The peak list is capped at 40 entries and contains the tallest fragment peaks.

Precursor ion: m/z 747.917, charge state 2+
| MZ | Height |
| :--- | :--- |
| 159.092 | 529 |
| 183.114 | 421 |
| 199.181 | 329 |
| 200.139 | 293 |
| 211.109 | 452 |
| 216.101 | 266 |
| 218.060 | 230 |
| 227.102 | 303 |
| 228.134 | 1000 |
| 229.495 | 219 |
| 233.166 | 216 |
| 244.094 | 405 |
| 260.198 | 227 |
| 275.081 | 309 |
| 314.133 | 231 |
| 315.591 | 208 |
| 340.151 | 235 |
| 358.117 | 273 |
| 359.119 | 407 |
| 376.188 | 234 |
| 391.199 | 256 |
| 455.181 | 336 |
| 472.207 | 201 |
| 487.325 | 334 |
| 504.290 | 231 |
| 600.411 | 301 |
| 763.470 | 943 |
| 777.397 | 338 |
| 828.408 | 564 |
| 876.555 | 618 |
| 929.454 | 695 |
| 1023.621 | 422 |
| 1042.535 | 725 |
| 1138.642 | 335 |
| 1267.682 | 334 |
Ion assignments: y2 = 260.198, y4 = 487.325, y5 = 600.411, y6 = 763.470, y7 = 876.555, y8 = 1023.621, y9 = 1138.642, y10 = 1267.682, b2 = 228.134, b4 = 472.207, b2-NH3 = 211.109, b3-NH3 = 340.151, b4-NH3 = 455.181, a2 = 200.139, internal NE = 244.094, internal NED = 359.119, internal DFL = 376.188, internal YIN = 391.199
Leading candidate: LNEDFLYINILK
Assignment confidence: 99%
Chemical formula: C71H111N15O20
Calculated mass: 1493.8130 Da
Bonds covered: 8 of 11
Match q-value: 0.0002
Measured neutral mass: 1493.819 Da

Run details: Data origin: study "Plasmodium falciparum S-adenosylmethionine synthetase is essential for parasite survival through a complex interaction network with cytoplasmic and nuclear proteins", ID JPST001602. Digestion was done with trypsin. The data were collected using HCD fragmentation.